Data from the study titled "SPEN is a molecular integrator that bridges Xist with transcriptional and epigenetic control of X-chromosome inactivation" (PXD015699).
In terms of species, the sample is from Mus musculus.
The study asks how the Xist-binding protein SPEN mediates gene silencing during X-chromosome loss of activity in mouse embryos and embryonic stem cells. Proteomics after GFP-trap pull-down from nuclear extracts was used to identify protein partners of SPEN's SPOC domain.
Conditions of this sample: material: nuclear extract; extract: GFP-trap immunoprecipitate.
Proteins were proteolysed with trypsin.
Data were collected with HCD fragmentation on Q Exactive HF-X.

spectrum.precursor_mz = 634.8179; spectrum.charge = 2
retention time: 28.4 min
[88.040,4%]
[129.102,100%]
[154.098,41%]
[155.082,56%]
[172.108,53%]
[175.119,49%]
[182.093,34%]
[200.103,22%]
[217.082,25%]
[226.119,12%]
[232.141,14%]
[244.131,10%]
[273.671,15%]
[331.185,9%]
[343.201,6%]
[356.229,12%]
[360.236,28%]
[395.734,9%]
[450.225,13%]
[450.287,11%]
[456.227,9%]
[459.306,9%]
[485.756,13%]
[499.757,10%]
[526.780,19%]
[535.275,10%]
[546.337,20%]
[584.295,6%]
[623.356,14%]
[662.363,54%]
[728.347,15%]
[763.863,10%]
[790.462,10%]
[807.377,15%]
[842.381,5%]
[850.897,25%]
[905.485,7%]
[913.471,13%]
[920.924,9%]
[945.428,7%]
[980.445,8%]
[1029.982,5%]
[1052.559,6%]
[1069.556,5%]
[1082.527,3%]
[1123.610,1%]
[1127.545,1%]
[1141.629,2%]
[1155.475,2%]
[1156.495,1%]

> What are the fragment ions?
y(5) (662.363); y(1) (175.119); b(2) (217.082); y(8)++ (526.780); y(3) (450.287); y(6) (790.462); y(6)++ (395.734); y(7) (905.485); y(9)++ (584.295); y(8) (1052.559); imm. D (88.040)

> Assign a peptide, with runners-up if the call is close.
TDFDKPDFKR - confident, 99%

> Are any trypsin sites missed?
1, after K9.